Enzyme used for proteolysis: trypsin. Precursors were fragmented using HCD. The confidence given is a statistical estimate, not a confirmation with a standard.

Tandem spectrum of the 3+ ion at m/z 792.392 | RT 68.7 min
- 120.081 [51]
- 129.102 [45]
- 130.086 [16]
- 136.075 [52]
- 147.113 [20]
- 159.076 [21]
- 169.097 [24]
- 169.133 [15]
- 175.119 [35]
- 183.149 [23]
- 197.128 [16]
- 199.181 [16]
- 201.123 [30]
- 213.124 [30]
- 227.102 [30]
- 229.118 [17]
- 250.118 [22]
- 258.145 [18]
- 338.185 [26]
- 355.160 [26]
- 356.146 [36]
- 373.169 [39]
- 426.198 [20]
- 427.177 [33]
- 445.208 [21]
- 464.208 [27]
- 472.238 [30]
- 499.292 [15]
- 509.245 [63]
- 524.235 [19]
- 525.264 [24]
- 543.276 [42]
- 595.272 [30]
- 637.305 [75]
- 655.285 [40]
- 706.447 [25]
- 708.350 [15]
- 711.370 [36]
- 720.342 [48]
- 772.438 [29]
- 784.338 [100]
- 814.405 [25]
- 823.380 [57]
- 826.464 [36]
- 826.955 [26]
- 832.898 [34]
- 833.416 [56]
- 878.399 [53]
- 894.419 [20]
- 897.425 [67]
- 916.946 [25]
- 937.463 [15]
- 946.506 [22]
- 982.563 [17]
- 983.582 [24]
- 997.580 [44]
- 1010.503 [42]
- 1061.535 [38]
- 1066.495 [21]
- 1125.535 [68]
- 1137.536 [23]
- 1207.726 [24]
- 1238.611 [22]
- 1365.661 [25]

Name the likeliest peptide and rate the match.
TGVDVAPAPEEALDLLM(+15.99)QGNYR (prob. 99%)

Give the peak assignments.
175.119 [y1]; 338.185 [y2]; 509.245 [y4]; 637.305 [y5]; 784.338 [y6]; 897.425 [y7]; 1010.503 [y8]; 1125.535 [y9]; 1238.611 [y10]; 832.898 [y14++]; 916.946 [y16++]; 159.076 [b2]; 258.145 [b3]; 373.169 [b4]; 472.238 [b5]; 543.276 [b6]; 711.370 [b8]; 937.463 [b10]; 1066.495 [b11]; 1137.536 [b12]; 1365.661 [b14]; 720.342 [y6-CH4SO]; 946.506 [y8-CH4SO]; 1061.535 [y9-CH4SO]; 355.160 [b4-H2O]; 525.264 [b6-H2O]; 169.097 [int AP]; 201.123 [int LD-CO]; 227.102 [int PE]; 229.118 [int LD]; 356.146 [int PEE]; 524.235 [int PAPEE]; 595.272 [int PAPEEA]; 136.075 [immonium Y]